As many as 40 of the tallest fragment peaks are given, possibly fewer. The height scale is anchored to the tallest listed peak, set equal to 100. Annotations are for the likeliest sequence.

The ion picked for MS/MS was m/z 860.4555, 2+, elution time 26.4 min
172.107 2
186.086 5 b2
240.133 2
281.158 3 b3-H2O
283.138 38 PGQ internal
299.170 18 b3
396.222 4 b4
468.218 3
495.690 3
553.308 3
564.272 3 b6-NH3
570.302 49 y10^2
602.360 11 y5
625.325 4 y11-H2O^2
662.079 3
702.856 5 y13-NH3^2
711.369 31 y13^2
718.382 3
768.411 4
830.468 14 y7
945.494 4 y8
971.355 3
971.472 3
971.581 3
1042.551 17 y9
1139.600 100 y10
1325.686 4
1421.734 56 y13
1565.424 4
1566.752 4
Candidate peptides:
1) NALPGQPPDIDVQISR: very strong, 99%
Mods: none | Elemental formula: C74H122N22O25 | Theoretical neutral mass: 1718.8951 Da | Error: +0.8 ppm | Bond coverage: 8 of 15 | From protein: Dynamin (SS50377_14011, V6LP58) | Position in protein: 154-169 | Organism: Spironucleus salmonicida | Stretches of unproven order: N1-A2, G5-Q6, I10-D11, V12-R16

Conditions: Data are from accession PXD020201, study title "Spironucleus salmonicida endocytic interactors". Biological source: Spironucleus salmonicida. Conditions of this sample: extract: native anti-HA co-immunoprecipitation eluate. Protease for the digest: trypsin. Mass spectrometer used: Orbitrap Fusion Lumos.